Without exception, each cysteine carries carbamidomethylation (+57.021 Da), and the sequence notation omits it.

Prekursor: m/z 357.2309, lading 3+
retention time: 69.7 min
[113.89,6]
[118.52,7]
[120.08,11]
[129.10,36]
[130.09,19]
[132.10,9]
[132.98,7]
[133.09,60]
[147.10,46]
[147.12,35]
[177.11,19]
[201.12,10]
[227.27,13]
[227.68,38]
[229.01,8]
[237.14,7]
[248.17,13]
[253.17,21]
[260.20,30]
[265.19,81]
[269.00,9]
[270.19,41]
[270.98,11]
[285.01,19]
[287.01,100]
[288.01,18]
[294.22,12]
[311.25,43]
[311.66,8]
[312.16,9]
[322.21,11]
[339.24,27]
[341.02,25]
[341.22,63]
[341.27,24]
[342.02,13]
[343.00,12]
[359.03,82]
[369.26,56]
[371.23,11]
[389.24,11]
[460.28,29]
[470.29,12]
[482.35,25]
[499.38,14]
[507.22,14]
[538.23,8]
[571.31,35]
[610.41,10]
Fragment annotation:
VLQ internal: 341.22
b3: 369.26
b2: 270.19
y1-H2O: 129.10
y1: 147.12
y5-NH3: 571.31
y2: 260.20
y4: 460.28
b4: 482.35
a3: 341.27
b2-NH3: 253.17
y1-NH3: 130.09
y8-NH3++: 470.29
y3: 389.24
y3-H2O: 371.23
b5: 610.41
Candidate sequences:
* LRVLQAELK [99%]
Chemical formula: C48H88N14O13
Monoisotopic mass: 1068.6655 Da
Bond coverage: 7 of 8
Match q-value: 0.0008
From protein: Acetyl-CoA carboxylase 1 (ACACA, Q13085)
Position in protein: 1506-1514
Residues whose order the peaks leave open: L1-R2

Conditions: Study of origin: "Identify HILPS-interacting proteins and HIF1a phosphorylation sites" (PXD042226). Source organism: Homo sapiens. The sample: material: RNA pull-down eluate; treatment: bait: biotinylated antisense HILPS RNA (control). The proteins underwent trypsin digestion. The measurements used Q Exactive as the mass spectrometer and HCD for fragmentation.